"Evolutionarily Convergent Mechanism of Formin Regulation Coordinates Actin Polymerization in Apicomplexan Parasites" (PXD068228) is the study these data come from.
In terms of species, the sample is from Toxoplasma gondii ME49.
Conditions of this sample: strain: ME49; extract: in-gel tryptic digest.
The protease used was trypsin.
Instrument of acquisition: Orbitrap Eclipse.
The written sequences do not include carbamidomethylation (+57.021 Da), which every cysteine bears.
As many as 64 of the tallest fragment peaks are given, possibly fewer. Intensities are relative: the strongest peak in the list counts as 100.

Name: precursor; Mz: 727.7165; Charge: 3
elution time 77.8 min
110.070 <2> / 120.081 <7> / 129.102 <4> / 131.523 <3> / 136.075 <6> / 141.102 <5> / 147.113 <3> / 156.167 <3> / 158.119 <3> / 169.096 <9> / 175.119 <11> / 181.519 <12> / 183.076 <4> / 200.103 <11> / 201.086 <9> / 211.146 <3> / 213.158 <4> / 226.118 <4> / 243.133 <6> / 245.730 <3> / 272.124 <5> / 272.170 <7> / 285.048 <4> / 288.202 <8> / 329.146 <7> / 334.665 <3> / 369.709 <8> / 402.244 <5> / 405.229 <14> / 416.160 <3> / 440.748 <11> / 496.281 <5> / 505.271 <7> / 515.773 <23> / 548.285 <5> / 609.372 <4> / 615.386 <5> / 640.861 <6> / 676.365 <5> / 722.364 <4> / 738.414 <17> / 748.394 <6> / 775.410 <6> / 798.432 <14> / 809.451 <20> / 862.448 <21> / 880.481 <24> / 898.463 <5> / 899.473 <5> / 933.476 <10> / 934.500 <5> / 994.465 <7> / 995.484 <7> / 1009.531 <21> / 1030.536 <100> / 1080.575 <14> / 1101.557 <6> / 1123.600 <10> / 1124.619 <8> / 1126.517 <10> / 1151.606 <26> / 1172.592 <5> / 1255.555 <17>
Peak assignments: y1 +R = 175.12; y2 +L = 288.20; y5 +VVE = 615.39; y6 +C = 775.41; y7 +S = 862.45; y8 +A = 933.48; y9 +P = 1030.54; y9++ = 515.77; y10 +A = 1101.56; y11 +A = 1172.59; y14++ +AAE = 722.36; b4 = 496.28; b5 +L = 609.37; b6 +E = 738.41; b6++ = 369.71; b7 +A = 809.45; b7++ = 405.23; b8 +A = 880.48; b8++ = 440.75; b9 +E = 1009.53; b9++ = 505.27; b10 +A = 1080.58; b11 +A = 1151.61; b19-NH3++ = 995.48; int. AP-CO = 141.10; int. AP = 169.10; int. EA-H2O = 183.08; int. EA = 201.09; int. LP = 211.15; int. EL = 243.13; int. EAA = 272.12; int. PASC = 416.16
Call: RLPELEAAEAAPASCVVELR
Match probability: 0.99
Modified residues: only the fixed ones
Formula: C93H157N27O31S
Calculated monoisotopic mass: 2180.1260 Da
Mass error: +0.8 ppm
Protein match: Rhomboid-like protease 5 (ROM5, Q6GV23)
Organism: Toxoplasma gondii
Apparently also in the isolation window: AQEMDMSLFEPR (2+, m/z 727.33): b2 = 200.10; y2 = 272.17; b3 = 329.15; y4 = 548.29; y6 = 748.39; y8 = 994.47